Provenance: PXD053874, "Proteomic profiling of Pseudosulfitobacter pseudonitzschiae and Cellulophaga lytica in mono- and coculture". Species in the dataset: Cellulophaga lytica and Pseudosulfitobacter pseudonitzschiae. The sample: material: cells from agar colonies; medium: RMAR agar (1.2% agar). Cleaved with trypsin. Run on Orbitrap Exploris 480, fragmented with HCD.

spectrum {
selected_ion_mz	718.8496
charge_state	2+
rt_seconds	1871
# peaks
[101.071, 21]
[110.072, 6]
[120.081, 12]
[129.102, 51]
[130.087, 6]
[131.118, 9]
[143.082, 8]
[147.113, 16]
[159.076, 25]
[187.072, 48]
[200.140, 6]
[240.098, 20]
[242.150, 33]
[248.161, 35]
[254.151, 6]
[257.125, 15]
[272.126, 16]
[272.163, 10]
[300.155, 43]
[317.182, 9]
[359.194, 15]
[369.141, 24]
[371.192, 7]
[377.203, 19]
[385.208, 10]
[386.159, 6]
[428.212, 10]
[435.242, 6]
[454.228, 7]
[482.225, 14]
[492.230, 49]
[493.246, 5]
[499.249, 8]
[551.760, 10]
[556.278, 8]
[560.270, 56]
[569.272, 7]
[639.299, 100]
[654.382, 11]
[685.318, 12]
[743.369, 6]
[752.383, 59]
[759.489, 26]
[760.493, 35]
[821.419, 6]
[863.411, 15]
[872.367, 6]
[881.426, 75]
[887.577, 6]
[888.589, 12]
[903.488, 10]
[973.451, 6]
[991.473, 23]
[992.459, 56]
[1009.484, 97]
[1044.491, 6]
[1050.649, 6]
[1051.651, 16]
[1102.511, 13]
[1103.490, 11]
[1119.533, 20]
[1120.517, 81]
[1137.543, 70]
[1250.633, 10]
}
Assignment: DAIQQEIFDETK (confidence 0.99)
Molecular formula: C62H97N15O24
Calculated mass: 1435.6831 Da
Mass error: +1.1 ppm
Share of listed intensity explained: 77%
Cleavages seen: 10 of 11
Protein: Band 7 protein (Celly_2960, F0RCP5)
Organism: Cellulophaga lytica
Observed mass: 1435.685 Da
Order not fixed by the main ion series: D1-A2
Assigned peaks: {"101.071": "imm Q", "120.081": "imm F", "129.102": "y1-H2O", "130.087": "y1-NH3", "147.113": "y1", "159.076": "a2", "187.072": "b2", "242.150": "IQ internal", "248.161": "y2", "257.125": "QQ internal", "272.163": "a3", "300.155": "b3", "359.194": "y3-H2O", "371.192": "QEI internal", "377.203": "y3", "428.212": "b4", "492.230": "y4", "499.249": "IQQE internal", "556.278": "b5", "560.270": "y9-H2O++", "569.272": "y9++", "639.299": "y5", "685.318": "b6", "752.383": "y6", "863.411": "y7-H2O", "881.426": "y7", "991.473": "y8-H2O", "992.459": "y8-NH3", "1009.484": "y8", "1119.533": "y9-H2O", "1120.517": "y9-NH3", "1137.543": "y9", "1250.633": "y10"}